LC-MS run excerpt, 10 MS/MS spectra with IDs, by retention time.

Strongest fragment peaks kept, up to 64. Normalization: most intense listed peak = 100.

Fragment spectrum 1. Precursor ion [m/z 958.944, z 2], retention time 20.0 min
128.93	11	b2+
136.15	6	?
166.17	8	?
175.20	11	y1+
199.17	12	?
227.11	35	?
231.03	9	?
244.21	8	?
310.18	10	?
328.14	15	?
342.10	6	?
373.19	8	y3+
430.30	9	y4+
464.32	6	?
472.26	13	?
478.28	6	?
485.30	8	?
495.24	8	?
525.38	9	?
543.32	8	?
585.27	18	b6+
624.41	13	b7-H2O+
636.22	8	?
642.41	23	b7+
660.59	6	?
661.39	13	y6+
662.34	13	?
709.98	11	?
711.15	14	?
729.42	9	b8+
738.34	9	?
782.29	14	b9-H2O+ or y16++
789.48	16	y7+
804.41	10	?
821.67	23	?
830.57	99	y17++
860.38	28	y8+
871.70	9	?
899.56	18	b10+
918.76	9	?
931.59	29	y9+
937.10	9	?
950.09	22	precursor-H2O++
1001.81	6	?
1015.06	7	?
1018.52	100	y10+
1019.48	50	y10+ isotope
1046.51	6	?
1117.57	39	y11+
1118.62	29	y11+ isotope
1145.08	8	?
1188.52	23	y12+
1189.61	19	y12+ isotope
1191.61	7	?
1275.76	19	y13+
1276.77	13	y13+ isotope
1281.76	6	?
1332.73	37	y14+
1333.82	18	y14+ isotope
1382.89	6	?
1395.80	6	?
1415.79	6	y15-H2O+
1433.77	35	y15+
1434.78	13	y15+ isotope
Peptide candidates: {"GAEPETGSAVSAAQCQGPTR": "very likely"}
Protein: Isoform 2 of Translation initiation factor eIF2B subunit delta (EIF2B4, Q9UI10-2)

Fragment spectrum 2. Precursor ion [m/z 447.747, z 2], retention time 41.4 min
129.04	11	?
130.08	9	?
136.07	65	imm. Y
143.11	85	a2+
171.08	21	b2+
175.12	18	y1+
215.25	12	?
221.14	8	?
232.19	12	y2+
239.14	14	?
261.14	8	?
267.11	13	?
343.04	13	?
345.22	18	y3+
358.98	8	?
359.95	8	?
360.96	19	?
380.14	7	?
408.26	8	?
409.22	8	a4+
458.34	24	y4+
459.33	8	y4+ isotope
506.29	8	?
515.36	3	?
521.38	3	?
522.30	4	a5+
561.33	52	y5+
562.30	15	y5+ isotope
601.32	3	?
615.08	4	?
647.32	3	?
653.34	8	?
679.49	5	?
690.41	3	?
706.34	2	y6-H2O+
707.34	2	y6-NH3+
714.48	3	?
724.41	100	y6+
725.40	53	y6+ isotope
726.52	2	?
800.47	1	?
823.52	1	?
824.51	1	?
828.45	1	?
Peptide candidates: {"AVYCIIGR": "very likely"}
Protein: Nuclear pore complex protein Nup93 (NUP93, Q8N1F7)

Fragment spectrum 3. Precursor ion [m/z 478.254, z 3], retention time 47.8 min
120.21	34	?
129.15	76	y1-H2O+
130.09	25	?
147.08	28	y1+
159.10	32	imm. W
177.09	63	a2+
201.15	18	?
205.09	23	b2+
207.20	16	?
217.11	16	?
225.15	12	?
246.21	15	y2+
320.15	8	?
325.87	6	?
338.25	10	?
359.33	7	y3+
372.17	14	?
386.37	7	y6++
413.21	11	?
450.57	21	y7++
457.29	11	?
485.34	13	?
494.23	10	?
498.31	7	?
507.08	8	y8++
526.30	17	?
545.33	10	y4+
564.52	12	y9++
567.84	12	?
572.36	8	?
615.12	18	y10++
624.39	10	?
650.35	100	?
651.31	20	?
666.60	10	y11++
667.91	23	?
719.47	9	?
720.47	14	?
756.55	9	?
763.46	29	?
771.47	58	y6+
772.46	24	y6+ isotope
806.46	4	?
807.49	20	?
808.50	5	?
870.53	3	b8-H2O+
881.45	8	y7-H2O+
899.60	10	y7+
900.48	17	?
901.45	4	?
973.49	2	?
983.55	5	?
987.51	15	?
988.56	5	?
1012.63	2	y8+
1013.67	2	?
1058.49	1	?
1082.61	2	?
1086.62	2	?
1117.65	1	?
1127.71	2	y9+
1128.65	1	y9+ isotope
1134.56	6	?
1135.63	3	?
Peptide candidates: {"TCTDIKPEWLVK": "very likely"}
Protein: ATP-dependent RNA helicase DHX15 (DHX15, O43143)

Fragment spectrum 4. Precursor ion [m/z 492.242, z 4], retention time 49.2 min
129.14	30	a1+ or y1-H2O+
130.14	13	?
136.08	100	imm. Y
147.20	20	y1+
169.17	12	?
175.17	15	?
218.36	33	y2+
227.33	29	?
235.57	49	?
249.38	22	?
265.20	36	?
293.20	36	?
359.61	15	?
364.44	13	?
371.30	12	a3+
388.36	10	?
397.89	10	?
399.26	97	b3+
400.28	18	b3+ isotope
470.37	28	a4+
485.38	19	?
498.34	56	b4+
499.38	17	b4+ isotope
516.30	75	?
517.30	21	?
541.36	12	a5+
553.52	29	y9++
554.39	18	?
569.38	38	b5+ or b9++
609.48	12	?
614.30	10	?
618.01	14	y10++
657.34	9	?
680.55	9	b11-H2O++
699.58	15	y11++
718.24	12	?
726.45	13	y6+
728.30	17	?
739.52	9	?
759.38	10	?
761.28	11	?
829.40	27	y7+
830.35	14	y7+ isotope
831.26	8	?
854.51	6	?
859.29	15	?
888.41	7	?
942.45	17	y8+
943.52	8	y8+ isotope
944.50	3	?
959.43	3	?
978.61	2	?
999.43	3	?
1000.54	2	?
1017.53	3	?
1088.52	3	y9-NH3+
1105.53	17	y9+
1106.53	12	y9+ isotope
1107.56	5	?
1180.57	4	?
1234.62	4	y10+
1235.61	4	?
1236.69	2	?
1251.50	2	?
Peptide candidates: {"RQNVAYEYLCHLEEAK": "very likely"}
Protein: Ras GTPase-activating-like protein IQGAP1 (IQGAP1, P46940)

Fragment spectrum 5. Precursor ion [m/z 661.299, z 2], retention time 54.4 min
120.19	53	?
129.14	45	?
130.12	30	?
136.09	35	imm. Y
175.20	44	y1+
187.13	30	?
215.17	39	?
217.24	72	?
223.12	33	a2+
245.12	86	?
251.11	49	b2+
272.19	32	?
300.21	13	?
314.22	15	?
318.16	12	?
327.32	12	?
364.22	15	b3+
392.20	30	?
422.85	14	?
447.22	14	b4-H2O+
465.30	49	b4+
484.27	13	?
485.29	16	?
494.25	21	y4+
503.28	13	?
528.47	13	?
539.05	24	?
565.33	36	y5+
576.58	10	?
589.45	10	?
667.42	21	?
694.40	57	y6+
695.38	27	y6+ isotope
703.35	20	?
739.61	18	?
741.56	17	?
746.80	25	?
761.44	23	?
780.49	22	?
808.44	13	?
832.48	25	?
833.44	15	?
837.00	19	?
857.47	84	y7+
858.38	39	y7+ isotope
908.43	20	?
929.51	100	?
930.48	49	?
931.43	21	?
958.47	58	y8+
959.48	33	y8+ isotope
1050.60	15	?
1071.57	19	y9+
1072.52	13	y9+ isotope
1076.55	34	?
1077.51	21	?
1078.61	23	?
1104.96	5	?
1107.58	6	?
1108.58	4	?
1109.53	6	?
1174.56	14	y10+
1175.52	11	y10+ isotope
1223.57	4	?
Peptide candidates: {"FCLTYEASMTR": "very likely"}

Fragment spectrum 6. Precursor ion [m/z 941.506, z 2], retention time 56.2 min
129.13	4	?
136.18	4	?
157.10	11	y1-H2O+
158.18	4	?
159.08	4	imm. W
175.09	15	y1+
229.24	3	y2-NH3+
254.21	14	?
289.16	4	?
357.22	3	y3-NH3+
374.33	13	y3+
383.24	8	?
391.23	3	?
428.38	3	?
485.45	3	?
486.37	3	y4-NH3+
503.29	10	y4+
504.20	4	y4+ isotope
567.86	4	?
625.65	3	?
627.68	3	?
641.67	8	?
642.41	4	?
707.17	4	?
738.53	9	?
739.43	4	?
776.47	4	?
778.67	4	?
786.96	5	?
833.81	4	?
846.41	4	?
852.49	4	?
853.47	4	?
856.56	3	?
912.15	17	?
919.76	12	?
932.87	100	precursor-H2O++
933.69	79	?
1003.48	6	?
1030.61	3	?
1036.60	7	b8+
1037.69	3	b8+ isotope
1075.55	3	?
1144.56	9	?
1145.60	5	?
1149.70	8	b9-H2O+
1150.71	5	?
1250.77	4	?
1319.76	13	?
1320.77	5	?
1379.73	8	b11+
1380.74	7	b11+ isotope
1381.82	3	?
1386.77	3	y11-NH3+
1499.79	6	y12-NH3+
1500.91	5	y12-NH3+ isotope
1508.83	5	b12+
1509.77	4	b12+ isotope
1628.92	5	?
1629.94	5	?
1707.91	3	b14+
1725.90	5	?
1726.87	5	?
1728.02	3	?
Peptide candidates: {"HLDLEKNWMLVEKAR": "very likely"}
PTMs: none
Protein: Adenosine kinase (ADK, P55263)

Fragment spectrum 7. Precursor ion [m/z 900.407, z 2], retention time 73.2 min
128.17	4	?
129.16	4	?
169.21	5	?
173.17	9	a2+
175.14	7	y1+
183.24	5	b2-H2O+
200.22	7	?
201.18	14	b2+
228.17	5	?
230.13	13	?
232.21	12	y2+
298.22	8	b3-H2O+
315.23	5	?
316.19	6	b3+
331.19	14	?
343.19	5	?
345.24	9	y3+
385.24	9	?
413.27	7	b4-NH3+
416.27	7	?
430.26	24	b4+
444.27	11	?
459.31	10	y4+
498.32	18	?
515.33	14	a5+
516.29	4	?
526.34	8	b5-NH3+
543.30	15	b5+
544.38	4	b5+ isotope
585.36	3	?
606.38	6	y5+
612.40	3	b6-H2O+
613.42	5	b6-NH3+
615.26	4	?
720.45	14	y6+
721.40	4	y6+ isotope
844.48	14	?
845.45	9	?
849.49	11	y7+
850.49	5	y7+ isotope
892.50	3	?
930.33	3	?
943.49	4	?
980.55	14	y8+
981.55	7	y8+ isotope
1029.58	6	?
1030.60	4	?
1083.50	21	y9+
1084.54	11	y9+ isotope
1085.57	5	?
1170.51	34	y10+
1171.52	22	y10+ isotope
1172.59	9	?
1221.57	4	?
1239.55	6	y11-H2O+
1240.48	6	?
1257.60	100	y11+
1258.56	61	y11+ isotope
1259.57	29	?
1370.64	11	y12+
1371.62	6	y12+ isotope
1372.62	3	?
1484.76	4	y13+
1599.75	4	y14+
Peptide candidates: {"VTDNISSCMENFNLGR": "very likely"}
Protein: tRNA (32-2'-O)-methyltransferase regulator THADA (THADA, Q6YHU6)

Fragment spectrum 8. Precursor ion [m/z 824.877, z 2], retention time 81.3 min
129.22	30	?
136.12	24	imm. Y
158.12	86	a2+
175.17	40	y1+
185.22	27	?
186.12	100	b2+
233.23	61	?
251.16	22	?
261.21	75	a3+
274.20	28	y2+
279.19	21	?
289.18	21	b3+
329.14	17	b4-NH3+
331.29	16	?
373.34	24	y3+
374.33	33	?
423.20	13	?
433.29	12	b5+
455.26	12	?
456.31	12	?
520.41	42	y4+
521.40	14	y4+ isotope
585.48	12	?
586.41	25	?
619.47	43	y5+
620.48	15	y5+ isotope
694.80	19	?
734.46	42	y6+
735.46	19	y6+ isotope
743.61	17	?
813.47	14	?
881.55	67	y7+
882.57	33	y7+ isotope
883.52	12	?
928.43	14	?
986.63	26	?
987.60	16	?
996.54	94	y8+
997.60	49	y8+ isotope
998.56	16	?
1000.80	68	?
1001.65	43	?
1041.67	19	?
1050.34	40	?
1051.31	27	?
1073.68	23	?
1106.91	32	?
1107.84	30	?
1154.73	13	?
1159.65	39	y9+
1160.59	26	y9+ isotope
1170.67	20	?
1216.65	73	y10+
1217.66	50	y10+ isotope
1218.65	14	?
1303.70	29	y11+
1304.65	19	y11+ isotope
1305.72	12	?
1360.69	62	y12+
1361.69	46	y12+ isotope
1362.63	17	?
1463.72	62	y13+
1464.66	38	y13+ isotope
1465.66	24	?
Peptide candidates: {"NACGSGYDFDVFVVR": "very likely"}
Protein: NADH dehydrogenase [ubiquinone] flavoprotein 1, mitochondrial (NDUFV1, P49821)

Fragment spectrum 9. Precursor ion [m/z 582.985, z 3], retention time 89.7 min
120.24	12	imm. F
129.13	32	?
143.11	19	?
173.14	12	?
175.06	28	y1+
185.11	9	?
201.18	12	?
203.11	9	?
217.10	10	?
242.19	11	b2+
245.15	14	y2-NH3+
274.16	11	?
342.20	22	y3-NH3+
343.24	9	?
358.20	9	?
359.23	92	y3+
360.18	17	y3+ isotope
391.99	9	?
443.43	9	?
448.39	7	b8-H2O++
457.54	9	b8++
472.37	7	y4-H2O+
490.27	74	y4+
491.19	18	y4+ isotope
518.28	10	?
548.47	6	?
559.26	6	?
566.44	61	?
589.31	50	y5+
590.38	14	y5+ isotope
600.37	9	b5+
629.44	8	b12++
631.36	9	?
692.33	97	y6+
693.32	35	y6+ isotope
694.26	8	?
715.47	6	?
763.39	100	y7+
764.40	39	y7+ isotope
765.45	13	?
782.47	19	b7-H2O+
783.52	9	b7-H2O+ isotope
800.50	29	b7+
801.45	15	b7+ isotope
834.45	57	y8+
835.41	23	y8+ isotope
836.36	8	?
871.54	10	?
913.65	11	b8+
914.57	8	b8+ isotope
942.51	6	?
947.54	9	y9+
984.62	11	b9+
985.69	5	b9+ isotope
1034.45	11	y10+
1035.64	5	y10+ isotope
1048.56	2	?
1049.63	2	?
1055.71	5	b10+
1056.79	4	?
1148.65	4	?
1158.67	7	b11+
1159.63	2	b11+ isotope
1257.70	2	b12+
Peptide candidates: {"IKNPFLSLAACVMPSR": "very likely"}
Protein: Stalled ribosome sensor GCN1 (GCN1, Q92616)

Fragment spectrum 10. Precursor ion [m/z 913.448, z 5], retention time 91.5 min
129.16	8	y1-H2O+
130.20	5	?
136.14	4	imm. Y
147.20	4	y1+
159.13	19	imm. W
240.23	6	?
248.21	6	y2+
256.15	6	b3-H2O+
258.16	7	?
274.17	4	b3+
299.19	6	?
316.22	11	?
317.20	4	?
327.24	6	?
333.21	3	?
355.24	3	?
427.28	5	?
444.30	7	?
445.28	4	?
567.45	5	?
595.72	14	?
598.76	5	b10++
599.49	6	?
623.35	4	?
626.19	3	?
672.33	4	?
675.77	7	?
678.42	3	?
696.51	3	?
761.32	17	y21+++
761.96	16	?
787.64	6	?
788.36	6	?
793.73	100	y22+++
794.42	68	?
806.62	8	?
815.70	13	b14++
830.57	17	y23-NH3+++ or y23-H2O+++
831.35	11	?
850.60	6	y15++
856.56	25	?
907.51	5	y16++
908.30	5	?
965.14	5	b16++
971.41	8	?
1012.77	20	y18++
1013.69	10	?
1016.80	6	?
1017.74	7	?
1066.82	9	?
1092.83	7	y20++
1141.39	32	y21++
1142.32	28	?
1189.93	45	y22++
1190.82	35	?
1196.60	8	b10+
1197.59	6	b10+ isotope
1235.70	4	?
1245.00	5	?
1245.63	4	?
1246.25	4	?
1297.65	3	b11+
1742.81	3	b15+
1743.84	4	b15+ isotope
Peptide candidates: {"DGTAYYFHLQTFQGIWEQPPGCPLNTSHLTREEIQSAVTK": "very likely"}
Protein: Ras GTPase-activating-like protein IQGAP3 (IQGAP3, Q86VI3)

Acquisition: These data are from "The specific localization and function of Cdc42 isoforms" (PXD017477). In terms of species, the sample is from Homo sapiens. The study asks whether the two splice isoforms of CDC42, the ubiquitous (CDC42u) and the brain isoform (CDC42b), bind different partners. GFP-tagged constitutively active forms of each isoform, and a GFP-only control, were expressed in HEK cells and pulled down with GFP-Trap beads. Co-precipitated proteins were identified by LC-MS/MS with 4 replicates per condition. Sample details: strain: HEK; material: cell lysate; extract: GFP-Trap immunoprecipitation, on-bead trypsin/LysC digest; time: 2 days after transfection. Digest: trypsin. Tandem mass spectra were obtained on Orbitrap Fusion by means of HCD fragmentation. The fragment scans are low resolution (about ±0.5 m/z).